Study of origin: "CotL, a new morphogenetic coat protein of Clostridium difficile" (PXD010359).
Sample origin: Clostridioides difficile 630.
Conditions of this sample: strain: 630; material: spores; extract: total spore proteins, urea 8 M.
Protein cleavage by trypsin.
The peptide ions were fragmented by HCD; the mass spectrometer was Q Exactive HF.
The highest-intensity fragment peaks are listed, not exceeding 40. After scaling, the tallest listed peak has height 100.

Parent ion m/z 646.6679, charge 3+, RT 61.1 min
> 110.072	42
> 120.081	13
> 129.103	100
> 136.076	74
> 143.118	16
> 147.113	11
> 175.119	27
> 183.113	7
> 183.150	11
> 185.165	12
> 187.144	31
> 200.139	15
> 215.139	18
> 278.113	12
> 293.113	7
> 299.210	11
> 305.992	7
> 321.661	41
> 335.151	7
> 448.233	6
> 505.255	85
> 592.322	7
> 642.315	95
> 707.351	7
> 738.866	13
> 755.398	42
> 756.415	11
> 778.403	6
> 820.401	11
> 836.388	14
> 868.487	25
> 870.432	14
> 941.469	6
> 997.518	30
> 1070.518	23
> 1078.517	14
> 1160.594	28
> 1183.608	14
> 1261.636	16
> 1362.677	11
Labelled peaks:
642.32	y5
505.26	y4
136.08	imm Y
110.07	imm H
755.40	y6
321.66	y5(2+)
997.52	y8
1160.59	y9
175.12	y1
868.49	y7
1070.52	b9
1261.64	y10
200.14	b2
1183.61	b10
738.87	y12(2+)
278.11	YN internal
299.21	b3
1362.68	y11
820.40	y13(2+)
335.15	y2
183.11	b2-17
293.11	YE internal
941.47	b8
778.40	b7
448.23	y3
Assignment: KAVYNTTYELLHGLC[+57.0215]R (confidence 0.99)
Formula: C86H136N24O25S
Backbone bonds with an ion: 14 of 15
Protein: Isoleucine--tRNA ligase (ileS, Q182V2)
Observed mass: 1936.982 Da
Order not shown by the fragments: K1-A2